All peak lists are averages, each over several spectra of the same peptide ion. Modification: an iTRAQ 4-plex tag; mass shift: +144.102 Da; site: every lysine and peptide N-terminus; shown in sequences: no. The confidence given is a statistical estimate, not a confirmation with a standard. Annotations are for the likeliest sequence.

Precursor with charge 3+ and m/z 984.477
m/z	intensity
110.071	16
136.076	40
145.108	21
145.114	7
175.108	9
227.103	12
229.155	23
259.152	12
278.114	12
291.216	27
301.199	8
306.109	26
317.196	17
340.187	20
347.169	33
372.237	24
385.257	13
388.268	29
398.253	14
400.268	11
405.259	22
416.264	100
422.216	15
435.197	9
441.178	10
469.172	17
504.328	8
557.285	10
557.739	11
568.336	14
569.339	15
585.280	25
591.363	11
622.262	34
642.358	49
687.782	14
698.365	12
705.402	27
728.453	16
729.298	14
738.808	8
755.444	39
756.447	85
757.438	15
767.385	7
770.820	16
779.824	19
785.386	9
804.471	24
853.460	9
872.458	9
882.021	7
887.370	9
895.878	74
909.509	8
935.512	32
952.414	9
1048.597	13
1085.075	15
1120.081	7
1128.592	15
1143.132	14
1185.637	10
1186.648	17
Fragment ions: 895.878 [b15^2+]; 622.262 [b10^2+]; 347.169 [b2]; 935.512 [y7]; 705.402 [y5]; 291.216 [y1]; 804.471 [y6]; 405.259 [y2]; 145.108 [intact tag]; 779.824 [b13-H2O^2+]; 110.071 [imm. H]; 729.298 [b12-H2O^2+]; 687.782 [b11^2+]; 1048.597 [y8]; 557.739 [b9^2+]; 591.363 [y4]; 887.370 [b15-NH3^2+]; 435.197 [b7^2+]; 952.414 [b16^2+]; 504.328 [y3]
Peptide call: SDPSSNHMNEMTTVDLIMVNSVNK [confident]
Chemical formula: C116[13C]6H203N33[15N]2O43S3; Calculated mass: 2950.4078 Da; Explained intensity: 33%; Cleavages seen: 14 of 23

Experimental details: The sample was obtained from Plasmodium falciparum. The spectra were recorded with HCD fragmentation.